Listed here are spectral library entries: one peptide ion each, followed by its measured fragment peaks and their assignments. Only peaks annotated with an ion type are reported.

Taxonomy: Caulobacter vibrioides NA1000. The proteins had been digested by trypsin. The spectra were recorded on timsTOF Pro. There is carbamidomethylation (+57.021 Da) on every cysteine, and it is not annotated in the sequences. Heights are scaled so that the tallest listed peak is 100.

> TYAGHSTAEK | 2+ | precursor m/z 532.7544
Peak: 265.118 / 4 b2
Peak: 276.152 / 8 y2
Peak: 448.234 / 8 y4
Peak: 482.230 / 16 y9^2
Peak: 523.750 / 17 precursor-H2O^2
Peak: 535.267 / 13 y5
Peak: 672.333 / 12 y6
Peak: 718.315 / 8 b7
Peak: 729.355 / 29 y7
Peak: 783.377 / 5 y8-NH3
Peak: 789.344 / 4 b8
Peak: 800.389 / 100 y8
Peak: 900.402 / 6 b9-H2O
Peak: 918.381 / 7 b9
Certainty: 99%

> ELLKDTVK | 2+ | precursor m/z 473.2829
Peak: 199.070 / 5 internal-DT-H2O
Peak: 215.138 / 19 a2
Peak: 217.081 / 5 internal-DT
Peak: 225.121 / 4 b2-H2O
Peak: 243.136 / 4 b2
Peak: 343.216 / 5 y6-H2O^2
Peak: 356.220 / 4 b3
Peak: 408.764 / 20 y7^2
Peak: 444.242 / 27 y4-H2O
Peak: 462.259 / 8 y4
Peak: 572.339 / 7 y5-H2O
Peak: 581.328 / 23 b5-H2O
Peak: 582.313 / 5 b5-NH3
Peak: 590.350 / 65 y5
Peak: 599.338 / 26 b5
Peak: 682.374 / 28 b6-H2O
Peak: 685.425 / 7 y6-H2O
Peak: 700.385 / 25 b6
Peak: 703.432 / 69 y6
Peak: 781.437 / 9 b7-H2O
Peak: 782.442 / 11 b7-NH3
Peak: 799.457 / 14 b7
Peak: 945.564 / 100 precursor
Certainty: 99%

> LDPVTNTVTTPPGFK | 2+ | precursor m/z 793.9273
Peak: 326.166 / 2 b3
Peak: 412.217 / 3 internal-PVTN
Peak: 413.205 / 3 internal-DPVT
Peak: 448.247 / 9 y4
Peak: 508.280 / 3 b5-H2O
Peak: 526.288 / 11 b5
Peak: 545.308 / 18 y5
Peak: 612.330 / 8 a6
Peak: 622.312 / 2 b6-H2O
Peak: 622.336 / 2 y12-H2O^2
Peak: 640.328 / 4 b6
Peak: 646.355 / 4 y6
Peak: 737.391 / 3 y14^2
Peak: 741.368 / 9 b7
Peak: 747.409 / 8 y7
Peak: 846.469 / 13 y8
Peak: 929.521 / 2 y9-H2O
Peak: 947.512 / 3 y9
Peak: 1025.505 / 2 b10-NH3
Peak: 1042.528 / 5 b10
Peak: 1061.563 / 11 y10
Peak: 1145.586 / 2 y11-NH3
Peak: 1162.609 / 20 y11
Peak: 1340.714 / 18 y13-H2O
Peak: 1358.734 / 100 y13
Peak: 1586.846 / 6 precursor
Certainty: 99%